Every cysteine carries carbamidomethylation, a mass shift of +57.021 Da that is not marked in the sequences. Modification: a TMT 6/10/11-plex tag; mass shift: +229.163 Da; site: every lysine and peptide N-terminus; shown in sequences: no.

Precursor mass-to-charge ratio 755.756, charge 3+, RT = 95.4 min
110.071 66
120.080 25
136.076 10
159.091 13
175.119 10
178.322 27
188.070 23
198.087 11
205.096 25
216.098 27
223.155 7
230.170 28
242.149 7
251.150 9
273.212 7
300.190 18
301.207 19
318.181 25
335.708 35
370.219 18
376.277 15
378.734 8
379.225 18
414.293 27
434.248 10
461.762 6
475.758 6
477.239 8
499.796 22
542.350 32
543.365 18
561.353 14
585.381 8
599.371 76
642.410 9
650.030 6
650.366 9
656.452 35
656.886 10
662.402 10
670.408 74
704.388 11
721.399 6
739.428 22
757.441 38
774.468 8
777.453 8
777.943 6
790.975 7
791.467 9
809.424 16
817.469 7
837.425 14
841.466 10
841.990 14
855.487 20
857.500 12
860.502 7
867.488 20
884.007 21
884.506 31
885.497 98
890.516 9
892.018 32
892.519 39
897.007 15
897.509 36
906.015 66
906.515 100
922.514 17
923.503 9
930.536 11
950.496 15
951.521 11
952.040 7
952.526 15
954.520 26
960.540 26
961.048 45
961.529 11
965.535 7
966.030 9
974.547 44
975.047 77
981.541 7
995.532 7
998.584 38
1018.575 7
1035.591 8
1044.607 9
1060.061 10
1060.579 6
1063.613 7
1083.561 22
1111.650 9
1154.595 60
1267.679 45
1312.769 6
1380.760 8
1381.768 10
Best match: ALQGASQIIAEIRETHLW (high, 99%)
PTMs: only the fixed ones; Monoisotopic mass: 2264.2480 Da; Bonds covered: 16 of 17; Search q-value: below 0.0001; Source protein: Dynamin-1-like protein (DNM1L, O00429); Protein's organism: Homo sapiens; Stretches of unproven order: I12-R13
Peak assignments: 205.10 (y(1)), 318.18 (y(2)), 954.52 (y(7)), 1083.56 (y(8)), 1154.60 (y(9)), 1267.68 (y(10)), 1380.76 (y(11)), 301.21 (b(1)), 414.29 (b(2)), 542.35 (b(3)), 599.37 (b(4)), 670.41 (b(5)), 757.44 (b(6)), 885.50 (b(7)), 998.58 (b(8)), 790.98 (b(13)²⁺), 855.49 (b(14)²⁺), 906.02 (b(15)²⁺), 974.55 (b(16)²⁺), 739.43 (b(6)-H2O), 867.49 (b(7)-H2O), 897.01 (b(15)-H2O²⁺), 897.51 (b(15)-NH3²⁺), 965.54 (b(16)-H2O²⁺), 966.03 (b(16)-NH3²⁺), 273.21 (a(1)), 642.41 (a(5)), 857.50 (a(7)), 198.09 (int(SQ-H2O)), 216.10 (int(SQ)), 223.16 (int(HL-CO)), 242.15 (int(LQ)), 251.15 (int(HL)), 110.07 (immonium H), 159.09 (immonium W), 230.17 (cleaved tag), 906.52 (b(15)²⁺ M+1), 975.05 (b(16)²⁺ M+1), 1381.77 (y(11) M+1)
Further peaks fit a co-eluting peptide: LTVLPPELGNLDLTGQK, charge 3, m/z 756.12; its peaks: 376.28 (y(1)), 561.35 (y(3)), 656.45 (b(4)), 662.40 (y(4)), 890.52 (y(6))

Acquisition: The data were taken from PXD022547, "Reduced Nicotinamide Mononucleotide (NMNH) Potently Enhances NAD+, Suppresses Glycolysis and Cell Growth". Material from Homo sapiens was analysed. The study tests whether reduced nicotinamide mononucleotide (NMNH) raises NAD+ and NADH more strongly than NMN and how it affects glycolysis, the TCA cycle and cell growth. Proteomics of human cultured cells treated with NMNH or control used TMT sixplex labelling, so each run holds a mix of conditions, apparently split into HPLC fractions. Conditions of this sample: material: cultured cells. Digested with trypsin. Acquisition: HCD on Orbitrap Fusion Lumos.